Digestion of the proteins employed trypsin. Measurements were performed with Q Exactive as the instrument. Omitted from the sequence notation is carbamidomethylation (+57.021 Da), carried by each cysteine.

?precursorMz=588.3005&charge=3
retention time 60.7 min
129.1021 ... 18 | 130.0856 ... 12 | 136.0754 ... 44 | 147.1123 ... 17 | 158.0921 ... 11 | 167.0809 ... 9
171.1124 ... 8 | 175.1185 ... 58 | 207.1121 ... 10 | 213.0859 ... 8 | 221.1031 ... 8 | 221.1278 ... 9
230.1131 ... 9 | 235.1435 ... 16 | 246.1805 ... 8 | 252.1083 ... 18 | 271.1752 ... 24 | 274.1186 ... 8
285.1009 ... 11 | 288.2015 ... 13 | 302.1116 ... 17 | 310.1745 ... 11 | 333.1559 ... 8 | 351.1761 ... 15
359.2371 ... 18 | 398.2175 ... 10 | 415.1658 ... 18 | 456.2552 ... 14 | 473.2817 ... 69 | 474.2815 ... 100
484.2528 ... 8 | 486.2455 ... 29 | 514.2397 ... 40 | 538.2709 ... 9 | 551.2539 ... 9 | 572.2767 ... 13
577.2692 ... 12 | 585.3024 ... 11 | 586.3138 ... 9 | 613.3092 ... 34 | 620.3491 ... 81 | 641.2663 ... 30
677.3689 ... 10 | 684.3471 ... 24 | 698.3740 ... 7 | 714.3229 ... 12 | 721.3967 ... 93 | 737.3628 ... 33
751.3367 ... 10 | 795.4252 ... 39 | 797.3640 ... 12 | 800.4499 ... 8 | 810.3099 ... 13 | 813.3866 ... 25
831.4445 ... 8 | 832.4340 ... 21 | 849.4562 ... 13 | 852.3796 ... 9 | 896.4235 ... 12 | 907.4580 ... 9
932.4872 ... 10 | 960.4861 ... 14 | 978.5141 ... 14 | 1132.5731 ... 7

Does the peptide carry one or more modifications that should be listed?
Nope.

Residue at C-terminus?
R, that is, arginine.

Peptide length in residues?
Residues: 15.

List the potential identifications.
VYNHVAETQTFNALR
Chance of being right: 99%

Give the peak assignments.
136.0754 is immonium Y; 158.0921 is y1-NH3; 171.1124 is internal-VA; 175.1185 is y1; 230.1131 is internal-TQ; 235.1435 is a2; 252.1083 is internal-NH; 271.1752 is y2-NH3; 288.2015 is y2; 333.1559 is internal-FNA; 351.1761 is internal-NHV; 359.2371 is y3; 456.2552 is y4-NH3; 473.2817 is y4; 486.2455 is a4; 514.2397 is b4; 572.2767 is b10^2+; 613.3092 is b5; 620.3491 is y5; 684.3471 is b6; 721.3967 is y6; 813.3866 is b7; 831.4445 is y7-H2O; 832.4340 is y7-NH3; 849.4562 is y7; 896.4235 is b8-H2O; 932.4872 is y8-H2O; 1132.5731 is y10-H2O

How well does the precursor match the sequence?
Calculated m/z 588.3006 implies an error of -0.1 ppm.

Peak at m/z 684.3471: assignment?
The ion b6 gives the peak at m/z 684.3471; it corresponds to the first 6 residues (VYNHVA), charge 1+.

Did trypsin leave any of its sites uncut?
None were missed.

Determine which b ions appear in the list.
b4, b5, b6, b7 and b10.